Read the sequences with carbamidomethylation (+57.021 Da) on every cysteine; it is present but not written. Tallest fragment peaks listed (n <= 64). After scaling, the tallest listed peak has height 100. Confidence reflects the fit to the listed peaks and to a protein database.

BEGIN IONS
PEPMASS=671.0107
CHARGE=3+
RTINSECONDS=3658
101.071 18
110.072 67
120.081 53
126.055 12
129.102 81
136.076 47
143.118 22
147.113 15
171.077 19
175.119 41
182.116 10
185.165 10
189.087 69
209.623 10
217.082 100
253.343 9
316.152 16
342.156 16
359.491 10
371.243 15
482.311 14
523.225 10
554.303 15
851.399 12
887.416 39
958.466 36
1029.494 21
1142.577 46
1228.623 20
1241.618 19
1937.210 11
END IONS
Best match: SEVIFGHVLAAGCGQNPVR (prob. 0.99)
Modifications: only the fixed ones
Formula: C87H139N27O26S
Theoretical neutral mass: 2010.0105 Da
Precursor error: -0.1 ppm
Backbone bonds with an ion: 8 of 18
Neutral mass: 2010.010 Da
Order not fixed by the main ion series: S1-E2, I4-V8, G12-N16, P17-V18
What each peak is: 101.071 -> imm(Q); 110.072 -> imm(H); 120.081 -> imm(F); 175.119 -> y1; 189.087 -> a2; 217.082 -> b2; 316.152 -> b3; 342.156 -> int. FGH; 371.243 -> y3; 887.416 -> y8; 958.466 -> y9; 1029.494 -> y10; 1142.577 -> y11

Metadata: The sample was sourced from Homo sapiens. Sample details: material: liver tissue; method: LC-MS/MS, Q Exactive HF. Fragmentation mode: HCD.